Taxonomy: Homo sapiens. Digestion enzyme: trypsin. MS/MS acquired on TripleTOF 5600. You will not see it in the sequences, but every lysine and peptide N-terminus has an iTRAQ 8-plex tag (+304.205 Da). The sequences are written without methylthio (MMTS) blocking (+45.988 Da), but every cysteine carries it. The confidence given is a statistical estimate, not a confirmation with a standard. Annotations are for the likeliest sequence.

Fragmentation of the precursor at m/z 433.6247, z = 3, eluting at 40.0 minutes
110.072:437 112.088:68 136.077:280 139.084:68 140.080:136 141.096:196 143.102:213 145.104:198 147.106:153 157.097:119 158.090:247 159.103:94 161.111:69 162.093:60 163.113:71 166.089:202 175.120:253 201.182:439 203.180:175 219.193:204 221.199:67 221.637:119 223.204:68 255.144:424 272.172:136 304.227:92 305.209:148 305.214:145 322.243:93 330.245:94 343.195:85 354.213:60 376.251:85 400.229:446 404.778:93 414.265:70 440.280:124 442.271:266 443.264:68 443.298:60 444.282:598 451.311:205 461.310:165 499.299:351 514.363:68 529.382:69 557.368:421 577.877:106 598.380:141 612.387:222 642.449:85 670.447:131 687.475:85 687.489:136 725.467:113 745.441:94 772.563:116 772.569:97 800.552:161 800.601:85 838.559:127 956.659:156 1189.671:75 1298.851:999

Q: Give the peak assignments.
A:
mz,ion
175.120,y1
272.172,y2
400.229,y4
499.299,y5
612.387,y6
725.467,y7
838.559,y8
461.310,b1
687.475,b3
800.552,b4
956.659,b6
158.090,y1-NH3
255.144,y2-NH3
557.368,b2-NH3
670.447,b3-NH3
772.569,a4
1298.851,parent
112.088,Imm-R-NH3
305.214,cleaved tag

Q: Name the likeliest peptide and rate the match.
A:
#1 RLLLVGAPR [very strong, 99%]